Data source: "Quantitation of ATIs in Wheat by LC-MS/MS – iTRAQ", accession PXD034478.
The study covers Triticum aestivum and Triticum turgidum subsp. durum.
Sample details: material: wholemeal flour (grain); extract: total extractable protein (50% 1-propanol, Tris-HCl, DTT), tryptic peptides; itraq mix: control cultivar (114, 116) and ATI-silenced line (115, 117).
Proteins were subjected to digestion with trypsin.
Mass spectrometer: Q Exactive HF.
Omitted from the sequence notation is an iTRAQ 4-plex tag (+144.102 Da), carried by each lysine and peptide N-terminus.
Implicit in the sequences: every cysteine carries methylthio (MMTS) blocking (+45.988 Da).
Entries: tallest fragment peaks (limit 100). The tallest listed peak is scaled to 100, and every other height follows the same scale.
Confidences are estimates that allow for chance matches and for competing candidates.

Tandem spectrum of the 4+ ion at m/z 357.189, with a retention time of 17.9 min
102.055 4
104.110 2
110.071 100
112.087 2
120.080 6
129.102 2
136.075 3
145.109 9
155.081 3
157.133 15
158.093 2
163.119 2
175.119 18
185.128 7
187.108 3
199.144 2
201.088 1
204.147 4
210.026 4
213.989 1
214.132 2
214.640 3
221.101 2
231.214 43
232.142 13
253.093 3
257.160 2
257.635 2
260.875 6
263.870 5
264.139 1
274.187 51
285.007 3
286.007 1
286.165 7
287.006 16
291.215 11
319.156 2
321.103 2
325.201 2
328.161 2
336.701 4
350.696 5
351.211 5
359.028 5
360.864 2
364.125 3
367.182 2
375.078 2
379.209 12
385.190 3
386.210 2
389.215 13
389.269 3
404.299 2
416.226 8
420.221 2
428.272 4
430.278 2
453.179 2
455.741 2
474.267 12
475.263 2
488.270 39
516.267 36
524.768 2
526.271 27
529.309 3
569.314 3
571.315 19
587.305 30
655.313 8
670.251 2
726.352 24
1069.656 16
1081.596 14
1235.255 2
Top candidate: SFHALAQ[+0.9840]HDVR - very strong
PTMs: deamidation on Q7; Formula: C60[13C]3H96N19[15N]O18; Theoretical neutral mass: 1424.7282 Da; Explained intensity: 64%; Backbone bonds with an ion: 10 of 10
Identified fragments:
ion	m/z
H immonium	110.07
R-NH3 immonium	112.09
F immonium	120.08
intact tag	145.11
int AL-CO	157.13
y1-NH3	158.09
y1	175.12
int AL	185.13
int AQ[+0.9840]	201.09
a1	204.15
b1	232.14
int HD	253.09
y2-NH3	257.16
y2	274.19
y5-H2O++	319.16
y5++	328.16
b5++	350.70
a2	351.21
b2	379.21
y3	389.22
y7++	420.22
y8++	455.74
a3	488.27
b3	516.27
y4	526.27
b4	587.31
y5	655.31
y6	726.35